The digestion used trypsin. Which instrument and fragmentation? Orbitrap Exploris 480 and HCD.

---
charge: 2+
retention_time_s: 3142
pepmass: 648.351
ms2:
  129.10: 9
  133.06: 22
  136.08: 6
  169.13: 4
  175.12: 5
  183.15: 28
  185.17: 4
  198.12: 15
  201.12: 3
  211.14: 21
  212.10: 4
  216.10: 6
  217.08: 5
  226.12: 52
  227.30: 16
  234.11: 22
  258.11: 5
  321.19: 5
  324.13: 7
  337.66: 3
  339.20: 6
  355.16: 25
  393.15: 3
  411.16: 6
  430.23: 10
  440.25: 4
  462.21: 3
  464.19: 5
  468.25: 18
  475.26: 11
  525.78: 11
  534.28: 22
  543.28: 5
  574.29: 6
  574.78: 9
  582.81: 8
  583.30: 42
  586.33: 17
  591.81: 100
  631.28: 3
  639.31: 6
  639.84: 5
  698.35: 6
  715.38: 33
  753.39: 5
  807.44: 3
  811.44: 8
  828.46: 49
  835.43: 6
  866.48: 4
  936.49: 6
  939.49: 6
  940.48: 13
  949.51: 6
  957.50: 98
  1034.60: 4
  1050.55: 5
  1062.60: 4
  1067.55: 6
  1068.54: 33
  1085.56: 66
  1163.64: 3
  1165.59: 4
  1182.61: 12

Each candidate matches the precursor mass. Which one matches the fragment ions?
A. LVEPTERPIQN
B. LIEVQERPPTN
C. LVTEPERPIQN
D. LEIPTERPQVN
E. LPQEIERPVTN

Candidate E.

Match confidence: 0.99
Ion assignments: 133.06 (y1) | 183.15 (a2) | 198.12 (internal PQ-CO) | 201.12 (internal VT) | 211.14 (b2) | 216.10 (y2-H2O) | 217.08 (y2-NH3) | 226.12 (internal PQ) | 234.11 (y2) | 258.11 (internal QE) | 321.19 (b3-H2O) | 339.20 (b3) | 355.16 (internal PQE) | 430.23 (y4) | 440.25 (a4) | 468.25 (b4) | 534.28 (y9-H2O++) | 543.28 (y9++) | 582.81 (y10-H2O++) | 583.30 (y10-NH3++) | 586.33 (y5) | 591.81 (y10++) | 639.84 (precursor-NH3++) | 698.35 (y6-NH3) | 715.38 (y6) | 753.39 (internal PQEIER) | 811.44 (y7-NH3) | 828.46 (y7) | 866.48 (b7) | 939.49 (y8-H2O) | 940.48 (y8-NH3) | 957.50 (y8) | 1034.60 (a9) | 1062.60 (b9) | 1067.55 (y9-H2O) | 1068.54 (y9-NH3) | 1085.56 (y9) | 1163.64 (b10) | 1165.59 (y10-NH3) | 1182.61 (y10)